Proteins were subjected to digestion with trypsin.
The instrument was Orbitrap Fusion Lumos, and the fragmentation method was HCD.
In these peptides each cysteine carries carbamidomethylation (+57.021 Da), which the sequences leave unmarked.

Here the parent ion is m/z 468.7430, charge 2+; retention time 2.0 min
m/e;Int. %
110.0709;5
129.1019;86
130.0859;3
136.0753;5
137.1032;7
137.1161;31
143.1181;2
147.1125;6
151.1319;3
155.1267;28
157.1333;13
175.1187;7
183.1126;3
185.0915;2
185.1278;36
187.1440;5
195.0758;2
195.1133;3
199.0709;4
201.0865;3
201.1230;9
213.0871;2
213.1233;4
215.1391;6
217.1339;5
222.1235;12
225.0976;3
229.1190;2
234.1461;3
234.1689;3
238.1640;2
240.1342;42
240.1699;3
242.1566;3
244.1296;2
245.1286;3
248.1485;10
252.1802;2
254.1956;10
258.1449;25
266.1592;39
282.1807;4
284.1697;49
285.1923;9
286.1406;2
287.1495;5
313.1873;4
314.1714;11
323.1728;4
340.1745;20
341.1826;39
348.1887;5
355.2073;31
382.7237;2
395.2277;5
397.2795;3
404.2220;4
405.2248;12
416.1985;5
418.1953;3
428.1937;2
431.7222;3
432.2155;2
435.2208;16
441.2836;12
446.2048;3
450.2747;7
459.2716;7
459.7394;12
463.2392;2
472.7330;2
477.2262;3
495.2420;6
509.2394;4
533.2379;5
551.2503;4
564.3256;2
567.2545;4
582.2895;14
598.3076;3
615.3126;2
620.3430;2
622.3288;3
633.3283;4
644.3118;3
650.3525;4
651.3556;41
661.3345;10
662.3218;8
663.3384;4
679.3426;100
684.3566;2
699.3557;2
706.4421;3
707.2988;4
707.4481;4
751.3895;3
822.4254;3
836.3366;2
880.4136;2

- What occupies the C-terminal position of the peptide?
  Lysine, i.e. K.

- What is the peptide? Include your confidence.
  #1 EKPFSNSK (99%)

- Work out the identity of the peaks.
  129.1019 y1-H2O
130.0859 y1-NH3
147.1125 y1
234.1461 y2
240.1342 b2-H2O
258.1449 b2
340.1745 y6^2
348.1887 y3
404.2220 y7^2
418.1953 y4-NH3
435.2208 y4
446.2048 int PFSN
459.7394 parent-H2O^2
533.2379 int PFSNS
582.2895 y5
661.3345 y6-H2O
662.3218 y6-NH3
679.3426 y6

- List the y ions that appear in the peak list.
  y1, y2, y3, y4, y5, y6 and y7.